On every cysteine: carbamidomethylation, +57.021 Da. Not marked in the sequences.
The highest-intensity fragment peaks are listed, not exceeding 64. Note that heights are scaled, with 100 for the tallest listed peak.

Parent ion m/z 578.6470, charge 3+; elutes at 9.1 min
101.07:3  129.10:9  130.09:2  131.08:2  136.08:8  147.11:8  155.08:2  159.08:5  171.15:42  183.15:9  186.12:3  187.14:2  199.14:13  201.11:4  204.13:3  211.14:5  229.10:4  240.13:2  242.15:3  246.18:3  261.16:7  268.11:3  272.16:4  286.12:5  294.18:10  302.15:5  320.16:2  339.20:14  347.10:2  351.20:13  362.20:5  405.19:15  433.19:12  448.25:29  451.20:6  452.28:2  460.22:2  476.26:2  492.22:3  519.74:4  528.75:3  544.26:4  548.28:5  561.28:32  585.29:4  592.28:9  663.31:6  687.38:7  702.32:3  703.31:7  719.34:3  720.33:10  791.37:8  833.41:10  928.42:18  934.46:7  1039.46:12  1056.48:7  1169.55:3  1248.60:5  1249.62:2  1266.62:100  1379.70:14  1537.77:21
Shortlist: {"YGKPLQLTLQACDVK": 0.90}
PTMs: only the fixed ones
Monoisotopic mass: 1732.9182 Da
Mass error: +0.6 ppm
Cleavages seen: 7 of 14
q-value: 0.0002
Precursor neutral mass: 1732.919 Da
Annotated peaks: {"imm Q": 101.07, "y1-H2O": 129.10, "y1-NH3": 130.09, "imm Y": 136.08, "y1": 147.11, "y2": 246.18, "y5": 592.28, "b6": 687.38, "y6-H2O": 702.32, "y6-NH3": 703.31, "y6": 720.33, "y7": 833.41, "y8": 934.46}

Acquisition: Peptides were produced with trypsin as the protease. Mass spectrometer: Orbitrap Fusion Lumos.